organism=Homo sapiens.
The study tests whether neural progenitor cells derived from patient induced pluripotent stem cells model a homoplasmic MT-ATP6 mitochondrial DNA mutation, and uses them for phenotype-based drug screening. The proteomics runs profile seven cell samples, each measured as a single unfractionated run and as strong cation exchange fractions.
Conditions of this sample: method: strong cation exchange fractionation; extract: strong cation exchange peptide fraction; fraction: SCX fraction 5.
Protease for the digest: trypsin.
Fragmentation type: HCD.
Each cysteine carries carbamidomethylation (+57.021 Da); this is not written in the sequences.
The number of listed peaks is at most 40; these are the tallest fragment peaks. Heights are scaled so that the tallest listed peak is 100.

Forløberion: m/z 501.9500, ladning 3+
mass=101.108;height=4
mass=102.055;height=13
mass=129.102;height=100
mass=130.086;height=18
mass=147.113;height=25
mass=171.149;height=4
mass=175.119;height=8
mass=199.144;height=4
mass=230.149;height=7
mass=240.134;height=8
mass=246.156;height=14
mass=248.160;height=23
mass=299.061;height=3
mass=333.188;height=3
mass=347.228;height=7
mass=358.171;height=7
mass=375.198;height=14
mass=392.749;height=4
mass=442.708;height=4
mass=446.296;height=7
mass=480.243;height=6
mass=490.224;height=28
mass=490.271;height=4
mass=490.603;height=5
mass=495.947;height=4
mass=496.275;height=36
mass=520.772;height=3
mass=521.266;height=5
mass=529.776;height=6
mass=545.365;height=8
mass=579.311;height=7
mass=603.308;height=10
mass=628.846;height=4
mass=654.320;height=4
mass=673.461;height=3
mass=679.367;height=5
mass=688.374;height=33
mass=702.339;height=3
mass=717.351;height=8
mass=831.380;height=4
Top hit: KGGDKSEEKVVVTK [0.99]
Monoisotopic mass: 1502.8304 Da
Precursor mass error: -1.5 ppm
Matched intensity: 76%
Backbone bonds with an ion: 9 of 13
Labelled peaks:
101.108 a1+
102.055 E immonium
129.102 y1-H2O+
130.086 y1-NH3+
147.113 y1+
171.149 internal VV-CO
199.144 internal VV
230.149 y2-H2O+
248.160 y2+
347.228 y3+
358.171 b4+
392.749 y7-H2O++
446.296 y4+
480.243 b9++
495.947 precursor-H2O+++
496.275 precursor-NH3+++
520.772 b10-H2O++
521.266 b10-NH3++
529.776 b10++
545.365 y5+
579.311 b11++
628.846 b12++
673.461 y6+
679.367 b13++
688.374 y13++
702.339 b7+
831.380 b8+